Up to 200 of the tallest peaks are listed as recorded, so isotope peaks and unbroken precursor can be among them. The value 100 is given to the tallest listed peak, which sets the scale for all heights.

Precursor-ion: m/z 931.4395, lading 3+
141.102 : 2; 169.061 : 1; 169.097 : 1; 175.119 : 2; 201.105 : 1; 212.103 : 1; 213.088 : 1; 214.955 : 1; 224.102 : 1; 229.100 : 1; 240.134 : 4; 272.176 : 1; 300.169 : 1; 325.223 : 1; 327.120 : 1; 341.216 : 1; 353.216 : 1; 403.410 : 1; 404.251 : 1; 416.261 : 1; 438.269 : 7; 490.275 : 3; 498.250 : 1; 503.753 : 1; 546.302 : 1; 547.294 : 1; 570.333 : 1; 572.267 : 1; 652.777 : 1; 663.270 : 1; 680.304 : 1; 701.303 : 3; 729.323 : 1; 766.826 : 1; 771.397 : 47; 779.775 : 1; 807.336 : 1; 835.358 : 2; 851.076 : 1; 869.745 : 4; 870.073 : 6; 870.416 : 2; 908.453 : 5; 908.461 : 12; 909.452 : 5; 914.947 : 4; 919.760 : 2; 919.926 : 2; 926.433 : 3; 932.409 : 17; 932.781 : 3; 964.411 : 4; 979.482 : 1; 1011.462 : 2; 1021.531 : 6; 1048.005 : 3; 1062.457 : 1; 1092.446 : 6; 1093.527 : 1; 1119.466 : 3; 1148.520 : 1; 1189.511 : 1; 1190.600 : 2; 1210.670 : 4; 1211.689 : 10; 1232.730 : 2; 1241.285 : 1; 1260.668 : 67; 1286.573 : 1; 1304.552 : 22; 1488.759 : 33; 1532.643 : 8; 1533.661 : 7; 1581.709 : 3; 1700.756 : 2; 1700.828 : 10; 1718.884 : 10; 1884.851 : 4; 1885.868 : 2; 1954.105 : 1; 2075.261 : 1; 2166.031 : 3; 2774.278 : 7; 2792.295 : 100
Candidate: GQGPSAEAHEGAPDPMPAALHPEEVAAR
Reliability: 99%
Modified residues: none; Molecular formula: C118H182N36O41S; Mass error: -0.6 ppm; Share of listed intensity explained: 74%; Cleavages seen: 16 of 27; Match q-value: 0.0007; Protein match: Ribonucleoprotein PTB-binding 2 (RAVER2, Q9HCJ3); Position in protein: 30-57; Species: Homo sapiens; Precursor neutral mass: 2791.297 Da; Order not fixed by the main ion series: G1-Q2, G3-E7, G11-A12, P17-A18, P22-E24, V25-A27
Fragment matches: 141.102 -> internal-AP-CO, 169.061 -> b2-NH3, 169.097 -> internal-AP, 175.119 -> y1, 201.105 -> internal-PM-CO, 213.088 -> internal-PD, 229.100 -> internal-PM, 240.134 -> internal-PAA, 300.169 -> y3-NH3, 353.216 -> internal-PAAL, 416.261 -> y4, 490.275 -> internal-PAALH, 652.777 -> b14^2, 680.304 -> b8-H2O, 701.303 -> b15^2, 766.826 -> b16^2, 771.397 -> y7, 835.358 -> b9, 869.745 -> y26^3, 870.073 -> y26^3 M+1, 908.461 -> y8, 914.947 -> y18^2, 964.411 -> b10, 979.482 -> y19^2, 1011.462 -> b21^2, 1021.531 -> y9, 1048.005 -> y20^2, 1189.511 -> b13, 1260.668 -> y12, 1304.552 -> b14, 1488.759 -> y14, 1532.643 -> b16, 1700.756 -> b18, 1700.828 -> y16, 1884.851 -> b20, 1885.868 -> b20 M+1, 2166.031 -> y21, 2792.295 -> precursor

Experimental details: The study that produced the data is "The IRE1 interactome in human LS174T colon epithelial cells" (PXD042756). Sample origin: Homo sapiens. Protein digestion was performed with trypsin. The instrument was Q Exactive. Multiply charged fragments may be listed at their singly charged m/z, since the data were charge-deconvoluted.